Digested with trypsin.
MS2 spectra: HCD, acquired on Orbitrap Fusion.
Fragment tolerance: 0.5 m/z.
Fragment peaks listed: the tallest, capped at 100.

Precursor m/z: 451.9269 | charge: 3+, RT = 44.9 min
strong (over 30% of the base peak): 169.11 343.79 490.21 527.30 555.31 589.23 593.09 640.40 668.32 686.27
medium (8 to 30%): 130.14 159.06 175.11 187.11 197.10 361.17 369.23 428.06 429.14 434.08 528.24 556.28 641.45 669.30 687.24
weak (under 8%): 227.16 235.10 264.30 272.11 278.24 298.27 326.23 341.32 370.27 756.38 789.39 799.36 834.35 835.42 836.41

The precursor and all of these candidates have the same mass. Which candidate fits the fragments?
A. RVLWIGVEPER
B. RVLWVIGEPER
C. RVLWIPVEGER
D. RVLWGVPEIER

RVLWIPVEGER, candidate C. Matched b and y ions by option: 8 for A, 5 for B, 11 for C and 5 for D.

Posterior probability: 99%
Assigned peaks:
mz,ion
686.27,y6
555.31,b4
490.21,y4
668.32,b5
343.79,y6 2+
527.30,a4
589.23,y5
687.24,y6 iso1
556.28,b4 iso1
361.17,y3
369.23,b3
175.11,y1
669.30,b5 iso1
159.06,imm(W)
278.24,b4 2+
341.32,a3
370.27,b3 iso1
799.36,y7